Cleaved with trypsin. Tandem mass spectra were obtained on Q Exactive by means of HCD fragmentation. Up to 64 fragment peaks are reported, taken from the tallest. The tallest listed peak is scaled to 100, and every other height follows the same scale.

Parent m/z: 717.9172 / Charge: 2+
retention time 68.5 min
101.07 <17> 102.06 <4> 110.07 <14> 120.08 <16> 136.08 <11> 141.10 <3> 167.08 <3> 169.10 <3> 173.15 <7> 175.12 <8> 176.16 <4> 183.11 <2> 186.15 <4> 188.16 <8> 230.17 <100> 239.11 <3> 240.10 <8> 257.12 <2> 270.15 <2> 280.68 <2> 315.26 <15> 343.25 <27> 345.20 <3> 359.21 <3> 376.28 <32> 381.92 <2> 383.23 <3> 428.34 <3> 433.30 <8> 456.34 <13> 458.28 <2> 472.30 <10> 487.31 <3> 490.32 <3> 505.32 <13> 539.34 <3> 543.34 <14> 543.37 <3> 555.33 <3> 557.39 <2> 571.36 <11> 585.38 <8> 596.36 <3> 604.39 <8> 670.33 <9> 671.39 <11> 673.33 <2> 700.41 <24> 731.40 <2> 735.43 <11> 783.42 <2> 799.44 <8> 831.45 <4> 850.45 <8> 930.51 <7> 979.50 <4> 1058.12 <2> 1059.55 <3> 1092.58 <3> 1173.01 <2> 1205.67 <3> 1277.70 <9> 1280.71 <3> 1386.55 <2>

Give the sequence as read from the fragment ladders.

In neutral form, the 2+ precursor at m/z 717.9172 has a mass of 1433.820 Da.

y ladder, read from the C-terminal end, beginning with water plus a proton (19.018):
y1 376.28: +357.26 = K(+229.16)
y2 505.32: +129.04 = E
y3 604.39: +99.07 = V
y4 735.43: +131.04 = M
y5 850.45: +115.02 = D
y6 979.50: +129.05 = E
y7 1092.58: +113.08 = L/I
Step from the final y ion to the whole peptide (MH+): 342.25 = L/I with the terminal +229.16

Take a proton (1.007) as the start and read the b series from the N-terminus:
b1 343.25: +342.24 = L/I with the terminal +229.16
b2 456.34: +113.09 = L/I
b3 585.38: +129.04 = E
b4 700.41: +115.03 = D
b5 831.45: +131.04 = M
b6 930.51: +99.06 = V
b7 1059.55: +129.04 = E
Last b ion to MH+ minus water: 357.27 = K(+229.16)

Spectrum assigned to [TMT6plex]-LLEDMVEK[TMT6plex] (calc. 1433.821 Da). The masses do not tell L from I, so that choice is not read from the ladders.

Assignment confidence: 99%
Peak identities: 102.06 E immonium, 230.17 cleaved tag, 315.26 a1, 343.25 b1, 359.21 y4-18^2+, 376.28 y1, 428.34 a2, 456.34 b2, 487.31 y2-18, 505.32 y2, 557.39 a3, 585.38 b3, 604.39 y3, 700.41 b4, 735.43 y4, 831.45 b5, 850.45 y5, 930.51 b6, 979.50 y6, 1059.55 b7, 1092.58 y7